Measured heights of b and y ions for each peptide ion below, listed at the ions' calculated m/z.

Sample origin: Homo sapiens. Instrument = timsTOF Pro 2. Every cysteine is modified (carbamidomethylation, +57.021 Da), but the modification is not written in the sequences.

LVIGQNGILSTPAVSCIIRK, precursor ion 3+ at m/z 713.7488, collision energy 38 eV
1. 416.298|31 (y3)
2. 438.260|58 (y7++)
3. 522.305|80 (y9++)
4. 529.382|40 (y4)
5. 616.345|46 (y11++)
6. 625.367|28 (b6)
7. 672.887|88 (y12++)
8. 682.388|31 (b7)
9. 689.413|35 (y5)
10. 729.429|65 (y13++)
11. 757.940|67 (y14++)
12. 776.445|100 (y6)
13. 795.472|56 (b8)
14. 814.961|48 (y15++)
15. 875.513|37 (y7)
16. 878.991|45 (y16++)
17. 907.501|32 (y17++)
18. 908.556|26 (b9)
19. 946.550|29 (y8)
20. 964.043|39 (y18++)
21. 995.588|47 (b10)
22. 1043.603|41 (y9)
23. 1144.651|17 (y10)
24. 1231.683|28 (y11)
25. 1344.767|34 (y12)

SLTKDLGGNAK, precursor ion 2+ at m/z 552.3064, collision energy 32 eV
1. 302.171|60 (b3)
2. 332.193|44 (y3)
3. 446.236|73 (y5)
4. 559.320|41 (y6)
5. 658.377|73 (b6)
6. 674.347|100 (y7)
7. 715.398|20 (b7)
8. 772.420|62 (b8)
9. 802.442|64 (y8)
10. 886.463|63 (b9)
11. 903.489|42 (y9)

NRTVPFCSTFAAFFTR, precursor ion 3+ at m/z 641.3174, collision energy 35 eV
1. 284.664|41 (b5++)
2. 358.198|28 (b6++)
3. 423.235|32 (y3)
4. 430.227|56 (y7++)
5. 471.267|100 (b4)
6. 570.303|84 (y4)
7. 641.341|48 (y5)
8. 712.378|44 (y6)
9. 715.389|78 (b6)
10. 726.342|39 (y12++)
11. 859.446|22 (y7)
12. 875.419|26 (b7)
13. 960.494|5 (y8)
14. 962.451|4 (b8)
15. 1047.526|52 (y9)
16. 1063.499|23 (b9)
17. 1207.556|33 (y10)
18. 1210.567|22 (b10)

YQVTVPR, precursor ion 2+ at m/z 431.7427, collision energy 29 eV
1. 272.172|46 (y2)
2. 292.129|43 (b2)
3. 371.240|42 (y3)
4. 472.288|48 (y4)
5. 571.356|100 (y5)
6. 699.415|30 (y6)